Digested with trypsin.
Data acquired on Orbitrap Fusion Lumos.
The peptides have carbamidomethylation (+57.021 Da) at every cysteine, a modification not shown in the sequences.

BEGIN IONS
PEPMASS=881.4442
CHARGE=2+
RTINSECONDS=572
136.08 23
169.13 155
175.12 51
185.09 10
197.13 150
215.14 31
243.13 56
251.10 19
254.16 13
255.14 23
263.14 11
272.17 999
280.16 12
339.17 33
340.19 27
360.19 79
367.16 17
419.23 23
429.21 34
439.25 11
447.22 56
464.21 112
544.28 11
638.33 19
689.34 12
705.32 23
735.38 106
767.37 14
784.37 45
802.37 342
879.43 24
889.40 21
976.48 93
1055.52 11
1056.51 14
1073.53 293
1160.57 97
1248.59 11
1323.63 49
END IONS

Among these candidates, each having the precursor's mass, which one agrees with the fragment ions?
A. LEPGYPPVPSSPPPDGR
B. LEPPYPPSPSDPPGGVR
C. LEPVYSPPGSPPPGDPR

Candidate C: LEPVYSPPGSPPPGDPR. b and y ions matched: 4 for A, 3 for B and 13 for C.

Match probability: 99%
Assigned peaks: immonium Y = 136.08, int. PV-CO = 169.13, y1 = 175.12, int. SP = 185.09, int. PV = 197.13, a2 = 215.14, b2 = 243.13, int. YS = 251.10, y2-H2O = 254.16, y2-NH3 = 255.14, y2 = 272.17, int. SPPG = 339.17, b3 = 340.19, int. PVY = 360.19, int. PPGD = 367.16, b4 = 439.25, int. PVYS = 447.22, int. PPPGD = 464.21, int. PVYSP = 544.28, y6 = 638.33, b6 = 689.34, y7 = 735.38, y9 = 879.43, y10 = 976.48, y11-H2O = 1055.52, y11-NH3 = 1056.51, y11 = 1073.53, y12 = 1160.57, y13 = 1323.63